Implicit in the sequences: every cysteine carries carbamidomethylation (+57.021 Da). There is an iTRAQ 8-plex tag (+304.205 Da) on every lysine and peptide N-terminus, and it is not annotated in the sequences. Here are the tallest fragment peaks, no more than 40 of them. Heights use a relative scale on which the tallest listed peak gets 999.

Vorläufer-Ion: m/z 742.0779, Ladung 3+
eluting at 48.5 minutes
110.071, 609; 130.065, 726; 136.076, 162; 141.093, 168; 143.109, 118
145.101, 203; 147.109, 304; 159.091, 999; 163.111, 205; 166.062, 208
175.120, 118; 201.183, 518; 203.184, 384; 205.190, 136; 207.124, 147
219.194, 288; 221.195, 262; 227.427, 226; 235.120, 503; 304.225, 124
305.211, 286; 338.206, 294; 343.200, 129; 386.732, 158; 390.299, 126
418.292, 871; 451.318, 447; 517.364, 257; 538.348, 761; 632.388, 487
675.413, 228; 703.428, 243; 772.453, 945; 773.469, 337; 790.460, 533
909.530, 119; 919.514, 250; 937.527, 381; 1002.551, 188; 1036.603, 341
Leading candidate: LVDASFVWTEPHSK
Reliability: 0.99
Elemental formula: C89[13C]14H158N24[15N]2O28
Mass error: -1.4 ppm
Intensity explained: 67%
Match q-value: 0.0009
Observed mass: 2223.212 Da
Order not shown by the fragments: T9-E10
Peaks accounted for:
- y1, 451.318
- y2, 538.348
- y3, 675.413
- y3++, 338.206
- y4, 772.453
- y4++, 386.732
- y6, 1002.551
- b1, 418.292
- b2, 517.364
- b3, 632.388
- b4, 703.428
- b5, 790.460
- b6, 937.527
- b7, 1036.603
- b6-H2O, 919.514
- a1, 390.299
- a6, 909.530
- PH-CO internal, 207.124
- PH internal, 235.120
- imm. H, 110.071
- imm. W, 159.091
- intact tag, 305.211

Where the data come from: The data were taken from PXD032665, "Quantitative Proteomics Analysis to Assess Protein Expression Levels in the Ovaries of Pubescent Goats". The sample under study is from Capra hircus. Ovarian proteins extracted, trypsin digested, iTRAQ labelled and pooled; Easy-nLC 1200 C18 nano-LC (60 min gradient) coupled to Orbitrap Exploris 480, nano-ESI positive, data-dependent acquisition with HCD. Recorded for this sample: strain: Anhui white goat; material: ovary; itraq mix: prepubertal and pubertal ovaries. Proteins were subjected to digestion with trypsin.